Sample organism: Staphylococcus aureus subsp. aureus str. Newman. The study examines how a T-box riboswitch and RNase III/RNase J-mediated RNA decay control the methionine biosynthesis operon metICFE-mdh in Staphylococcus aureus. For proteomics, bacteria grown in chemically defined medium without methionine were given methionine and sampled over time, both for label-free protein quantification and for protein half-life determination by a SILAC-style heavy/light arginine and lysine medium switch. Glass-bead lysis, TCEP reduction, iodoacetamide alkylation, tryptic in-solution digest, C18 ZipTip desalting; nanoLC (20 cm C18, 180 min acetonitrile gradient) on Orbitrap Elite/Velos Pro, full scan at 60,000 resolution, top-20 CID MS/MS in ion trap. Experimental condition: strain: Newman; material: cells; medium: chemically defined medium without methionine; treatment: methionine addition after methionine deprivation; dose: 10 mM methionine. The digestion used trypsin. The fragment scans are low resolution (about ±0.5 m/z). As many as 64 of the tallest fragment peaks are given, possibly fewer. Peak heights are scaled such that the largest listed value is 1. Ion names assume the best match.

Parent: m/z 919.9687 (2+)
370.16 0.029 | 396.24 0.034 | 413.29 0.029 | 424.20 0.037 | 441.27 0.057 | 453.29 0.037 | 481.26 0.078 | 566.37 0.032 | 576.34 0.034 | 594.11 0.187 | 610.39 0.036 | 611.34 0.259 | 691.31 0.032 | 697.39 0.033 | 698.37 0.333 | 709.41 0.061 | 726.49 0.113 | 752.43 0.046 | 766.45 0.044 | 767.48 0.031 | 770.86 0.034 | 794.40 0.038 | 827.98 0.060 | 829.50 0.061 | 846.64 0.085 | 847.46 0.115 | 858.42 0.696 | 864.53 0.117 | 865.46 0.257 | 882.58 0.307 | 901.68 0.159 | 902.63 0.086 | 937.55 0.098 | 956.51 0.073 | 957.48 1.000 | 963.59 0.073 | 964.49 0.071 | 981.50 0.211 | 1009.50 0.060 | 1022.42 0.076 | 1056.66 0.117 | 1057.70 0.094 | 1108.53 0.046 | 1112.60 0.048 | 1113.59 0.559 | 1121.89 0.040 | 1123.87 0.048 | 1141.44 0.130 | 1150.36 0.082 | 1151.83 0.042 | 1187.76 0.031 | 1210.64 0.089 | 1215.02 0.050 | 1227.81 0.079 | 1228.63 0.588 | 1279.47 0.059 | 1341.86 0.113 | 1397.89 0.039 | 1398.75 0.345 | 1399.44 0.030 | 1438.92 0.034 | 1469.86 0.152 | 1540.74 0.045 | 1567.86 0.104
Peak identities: [(698.37, "y6"), (858.42, "y7 +C(cam)"), (957.48, "y8 +V"), (1056.66, "y9 +V"), (1113.59, "y10 +G"), (1228.63, "y11 +D"), (1341.86, "y12 +L"), (1398.75, "y13 +G"), (1469.86, "y14 +A"), (1540.74, "y15 +A"), (770.86, "y15++"), (827.98, "y16++ +N"), (370.16, "b4"), (441.27, "b5 +A"), (726.49, "b8 +GLD"), (882.58, "b10 +GV"), (981.50, "b11 +V"), (1567.86, "b16"), (424.20, "b5-NH3"), (481.26, "b6-NH3"), (709.41, "b8-NH3"), (766.45, "b9-NH3"), (864.53, "b10-H2O"), (865.46, "b10-NH3"), (963.59, "b11-H2O"), (413.29, "a5"), (611.34, "y5 or b7"), (1210.64, "b13-H2O or y11-H2O"), (1057.70, "y9 isotope")]
Candidates:
- LANAAGLDGVVC(cam)SPLESR(+10): 99%
PTMs: carbamidomethylation on C12 and a heavy SILAC label on R18
Molecular formula: C70[13C]6H129N19[15N]4O27S
Calculated monoisotopic mass: 1837.9232 Da
Mass error: -0.2 ppm
Bond coverage: 12 of 17
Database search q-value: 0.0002
Source protein: Orotidine 5'-phosphate decarboxylase (pyrF, A6QGA5)
Observed mass: 1837.923 Da